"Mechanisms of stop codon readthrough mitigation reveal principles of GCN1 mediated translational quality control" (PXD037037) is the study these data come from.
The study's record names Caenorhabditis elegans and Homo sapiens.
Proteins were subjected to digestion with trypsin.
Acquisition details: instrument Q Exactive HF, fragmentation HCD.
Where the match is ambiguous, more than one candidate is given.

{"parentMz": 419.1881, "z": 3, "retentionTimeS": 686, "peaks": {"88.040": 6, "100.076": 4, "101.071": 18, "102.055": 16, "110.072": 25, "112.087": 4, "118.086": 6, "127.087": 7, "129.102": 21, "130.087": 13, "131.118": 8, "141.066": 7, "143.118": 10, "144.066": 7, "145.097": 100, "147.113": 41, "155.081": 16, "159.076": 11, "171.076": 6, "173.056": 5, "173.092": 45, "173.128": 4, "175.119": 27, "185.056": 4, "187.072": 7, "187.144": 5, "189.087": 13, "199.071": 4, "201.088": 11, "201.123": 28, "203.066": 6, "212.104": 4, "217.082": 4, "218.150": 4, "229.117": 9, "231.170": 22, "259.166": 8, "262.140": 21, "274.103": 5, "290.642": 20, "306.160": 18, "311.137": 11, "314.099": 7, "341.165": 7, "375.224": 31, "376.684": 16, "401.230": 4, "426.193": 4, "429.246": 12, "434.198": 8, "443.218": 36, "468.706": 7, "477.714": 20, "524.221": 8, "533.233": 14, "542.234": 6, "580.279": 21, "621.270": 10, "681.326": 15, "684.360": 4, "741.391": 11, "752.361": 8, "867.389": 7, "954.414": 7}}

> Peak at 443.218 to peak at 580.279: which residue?
A difference of 137.061 is observed; it matches histidine (H), residue mass 137.059.

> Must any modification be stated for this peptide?
No modification to report.

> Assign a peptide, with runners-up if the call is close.
- TAESDATHHMR | 99%

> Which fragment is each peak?
88.040 -> imm(D) | 102.055 -> imm(E) | 110.072 -> imm(H) | 112.087 -> imm(R-17) | 145.097 -> a2 | 155.081 -> b2-18 | 159.076 -> DA-28 internal | 173.092 -> b2 | 175.119 -> y1 | 185.056 -> SD-18 internal | 187.072 -> DA internal | 189.087 -> ES-28 internal | 199.071 -> ES-18 internal | 201.088 -> AE internal | 203.066 -> SD internal | 217.082 -> ES internal | 274.103 -> SDA internal | 290.642 -> y4^2 | 306.160 -> y2 | 341.165 -> y5^2 | 376.684 -> y6^2 | 426.193 -> y3-17 | 434.198 -> y7^2 | 443.218 -> y3 | 468.706 -> y8-18^2 | 477.714 -> y8^2 | 533.233 -> y9-18^2 | 542.234 -> y9^2 | 580.279 -> y4 | 681.326 -> y5 | 752.361 -> y6 | 867.389 -> y7 | 954.414 -> y8

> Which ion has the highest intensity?
The ion a2 gives the peak at m/z 145.097; it corresponds to the first 2 residues (TA), charge 1+, minus CO.